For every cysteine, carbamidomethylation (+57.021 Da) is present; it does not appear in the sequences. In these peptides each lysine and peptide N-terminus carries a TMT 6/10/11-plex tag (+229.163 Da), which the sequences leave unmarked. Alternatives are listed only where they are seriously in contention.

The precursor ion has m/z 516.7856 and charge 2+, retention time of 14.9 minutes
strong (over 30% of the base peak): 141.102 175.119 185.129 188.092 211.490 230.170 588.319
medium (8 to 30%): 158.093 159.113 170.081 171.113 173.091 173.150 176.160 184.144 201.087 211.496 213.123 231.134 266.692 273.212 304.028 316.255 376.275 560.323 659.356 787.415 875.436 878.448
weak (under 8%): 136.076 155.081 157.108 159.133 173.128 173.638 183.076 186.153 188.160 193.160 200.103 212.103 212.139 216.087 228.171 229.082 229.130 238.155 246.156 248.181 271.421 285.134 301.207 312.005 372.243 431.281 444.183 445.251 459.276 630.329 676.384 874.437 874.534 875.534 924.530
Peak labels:
175.119  y1
246.156  y2
445.251  y4
301.207  b1
459.276  b3
588.319  b4
659.356  b5
787.415  b6
157.108  y1-H2O
158.093  y1-NH3
229.130  y2-NH3
273.212  a1
431.281  a3
560.323  a4
230.170  cleaved tag
Match: AGTEAQAR [firm]
Mass error: +0.4 ppm | Backbone bonds with an ion: 6 of 7 | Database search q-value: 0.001

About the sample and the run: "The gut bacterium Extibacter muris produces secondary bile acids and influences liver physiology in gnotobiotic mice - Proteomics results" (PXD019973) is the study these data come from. Taxon: Mus musculus. The sample: material: liver. The enzyme used for digestion was trypsin. Instrument for these spectra: Q Exactive HF.